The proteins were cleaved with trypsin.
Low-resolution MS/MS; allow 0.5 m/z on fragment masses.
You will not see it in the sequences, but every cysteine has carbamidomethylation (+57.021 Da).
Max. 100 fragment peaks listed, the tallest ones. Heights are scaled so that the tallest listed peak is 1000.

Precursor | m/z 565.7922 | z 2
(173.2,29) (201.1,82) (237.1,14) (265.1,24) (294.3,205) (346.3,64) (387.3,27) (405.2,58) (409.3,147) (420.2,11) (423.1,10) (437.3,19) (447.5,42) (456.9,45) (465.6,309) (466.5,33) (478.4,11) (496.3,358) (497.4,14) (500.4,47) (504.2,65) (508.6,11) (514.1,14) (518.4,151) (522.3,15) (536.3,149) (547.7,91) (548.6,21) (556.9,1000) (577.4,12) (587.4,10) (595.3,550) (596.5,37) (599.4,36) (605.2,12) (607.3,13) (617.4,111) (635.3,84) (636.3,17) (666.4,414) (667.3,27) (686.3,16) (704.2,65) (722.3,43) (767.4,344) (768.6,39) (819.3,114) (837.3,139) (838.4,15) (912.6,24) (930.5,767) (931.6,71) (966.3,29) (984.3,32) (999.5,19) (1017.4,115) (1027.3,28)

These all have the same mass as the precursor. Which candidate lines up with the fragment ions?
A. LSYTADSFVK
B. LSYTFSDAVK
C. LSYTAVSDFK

It's C: LSYTAVSDFK. Matched b and y ion counts: 9 for A, 7 for B and 15 for C.

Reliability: 0.99
Fragment assignments: 556.9 is p-H2O 2+, 930.5 is y8, 595.3 is y5, 666.4 is y6, 496.3 is y4, 767.4 is y7, 465.6 is b4 or y8 2+, 294.3 is y2, 518.4 is b5-H2O, 536.3 is b5, 409.3 is y3, 837.3 is b8, 1017.4 is y9, 819.3 is b8-H2O, 617.4 is b6-H2O, 635.3 is b6, 201.1 is b2, 931.6 is y8 isotope, 704.2 is b7-H2O, 346.3 is b3-H2O, 722.3 is b7, 768.6 is y7 isotope, 173.2 is a2, 667.3 is y6 isotope, 912.6 is y8-H2O, 636.3 is b6 isotope, 838.4 is b8 isotope, 497.4 is y4 isotope